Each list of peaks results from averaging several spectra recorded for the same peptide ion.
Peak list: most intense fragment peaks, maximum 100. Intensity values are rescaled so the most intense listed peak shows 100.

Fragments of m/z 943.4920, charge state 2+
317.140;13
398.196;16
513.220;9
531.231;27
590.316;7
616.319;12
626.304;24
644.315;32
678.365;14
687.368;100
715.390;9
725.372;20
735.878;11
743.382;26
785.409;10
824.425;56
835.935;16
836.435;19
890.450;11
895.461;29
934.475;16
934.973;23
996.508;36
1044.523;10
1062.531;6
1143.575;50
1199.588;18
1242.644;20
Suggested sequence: SQTVDLVFTAHPTQSVR
Certainty: 99%
Molecular formula: C82H132N24O27
Theoretical neutral mass: 1884.9694 Da
Bond coverage: 11 of 16
Fragment matches: 317.140 b3; 398.196 b4-18; 513.220 b5-18; 531.231 b5; 590.316 y5; 616.319 a6; 626.304 b6-18; 644.315 b6; 678.365 y12^2; 687.368 y6; 715.390 a7; 725.372 b7-18; 735.878 y13^2; 743.382 b7; 785.409 y14^2; 824.425 y7; 835.935 y15^2; 836.435 y15^2 iso1; 890.450 b8; 895.461 y8; 934.475 prec-18^2; 934.973 prec-17^2; 996.508 y9; 1044.523 b10-18; 1062.531 b10; 1143.575 y10; 1199.588 b11; 1242.644 y11

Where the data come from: The origin of the sample is Zea mays. The spectra were recorded with CID fragmentation.